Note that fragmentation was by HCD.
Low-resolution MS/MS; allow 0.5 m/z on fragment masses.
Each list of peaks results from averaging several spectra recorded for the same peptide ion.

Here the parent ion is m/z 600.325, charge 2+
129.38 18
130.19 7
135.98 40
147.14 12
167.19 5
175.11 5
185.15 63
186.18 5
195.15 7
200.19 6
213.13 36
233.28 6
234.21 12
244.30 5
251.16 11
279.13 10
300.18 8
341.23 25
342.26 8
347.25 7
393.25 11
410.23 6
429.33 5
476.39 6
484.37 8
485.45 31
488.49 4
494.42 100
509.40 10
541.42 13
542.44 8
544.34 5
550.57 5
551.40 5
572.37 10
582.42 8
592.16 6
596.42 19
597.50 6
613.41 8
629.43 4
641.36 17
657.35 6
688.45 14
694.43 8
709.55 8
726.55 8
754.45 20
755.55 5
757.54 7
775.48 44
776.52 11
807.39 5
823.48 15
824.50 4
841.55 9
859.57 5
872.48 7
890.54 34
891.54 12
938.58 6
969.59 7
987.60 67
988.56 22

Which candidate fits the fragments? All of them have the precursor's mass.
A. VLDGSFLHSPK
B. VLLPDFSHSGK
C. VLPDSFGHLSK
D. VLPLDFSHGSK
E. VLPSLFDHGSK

Result: C, VLPDSFGHLSK. Tally of matched b and y ions: 7 for A, 5 for B, 12 for C, 7 for D and 8 for E.

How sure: confident, 99%
What each peak is:
y9(2+)	494.42
y9	987.60
a2	185.15
y7	775.48
b2	213.13
y8	890.54
y9-H2O(2+)	485.45
y9+i	988.56
b6-H2O	641.36
y6	688.45
y5	541.42
y1	147.14
y8+i	891.54
y2	234.21
y7+i	776.52
y4	484.37
y8-H2O	872.48
b2-H2O	195.15
y7-H2O	757.54
y9-H2O	969.59
y3	347.25
a9	938.58